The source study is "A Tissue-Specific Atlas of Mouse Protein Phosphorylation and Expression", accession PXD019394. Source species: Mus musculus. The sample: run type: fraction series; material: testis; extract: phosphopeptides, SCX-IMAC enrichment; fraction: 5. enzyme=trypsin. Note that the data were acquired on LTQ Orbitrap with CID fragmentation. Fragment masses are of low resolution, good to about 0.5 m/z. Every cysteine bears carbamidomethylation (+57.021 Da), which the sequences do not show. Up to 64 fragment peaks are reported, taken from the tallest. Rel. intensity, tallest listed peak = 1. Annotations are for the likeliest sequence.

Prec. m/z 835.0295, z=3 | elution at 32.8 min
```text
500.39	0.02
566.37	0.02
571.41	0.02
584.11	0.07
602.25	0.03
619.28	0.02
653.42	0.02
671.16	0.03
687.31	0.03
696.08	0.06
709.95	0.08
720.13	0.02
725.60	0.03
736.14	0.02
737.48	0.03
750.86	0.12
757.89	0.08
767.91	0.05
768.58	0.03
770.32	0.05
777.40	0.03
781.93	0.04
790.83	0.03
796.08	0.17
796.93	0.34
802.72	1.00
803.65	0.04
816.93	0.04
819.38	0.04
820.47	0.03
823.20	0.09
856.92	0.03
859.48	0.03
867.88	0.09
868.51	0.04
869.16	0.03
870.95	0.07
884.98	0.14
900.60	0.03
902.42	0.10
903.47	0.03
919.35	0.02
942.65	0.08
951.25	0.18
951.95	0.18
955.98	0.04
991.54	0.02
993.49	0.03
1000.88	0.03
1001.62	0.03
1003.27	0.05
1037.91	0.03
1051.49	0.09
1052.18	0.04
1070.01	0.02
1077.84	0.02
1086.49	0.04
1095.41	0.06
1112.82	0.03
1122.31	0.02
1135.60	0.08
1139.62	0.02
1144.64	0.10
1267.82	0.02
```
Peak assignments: 571.41 [y5], 790.83 [y14^2+], 867.88 [y16^2+], 951.25 [y17^2+], 1144.64 [y21^2+], 602.25 [b6], 902.42 [y17-H3PO4^2+], 1135.60 [y21-H2O^2+], 1051.49 [y19^2+ or y10-H3PO4], 802.72 [p-H3PO4^3+]
Candidates:
* SQDATVS[Phospho]PGSEQSEKS[Phospho]PGPIVSR (prob. 70%)
* SQDATVS[Phospho]PGSEQS[Phospho]EKSPGPIVSR (prob. 10%)
* SQDATVS[Phospho]PGS[Phospho]EQSEKSPGPIVSR (prob. 10%)
Source protein: Zinc finger C3HC-type protein 1 (Zc3hc1, Q80YV2) | Residues: 328-350 | Taxon: Mus musculus | Observed mass: 2502.067 Da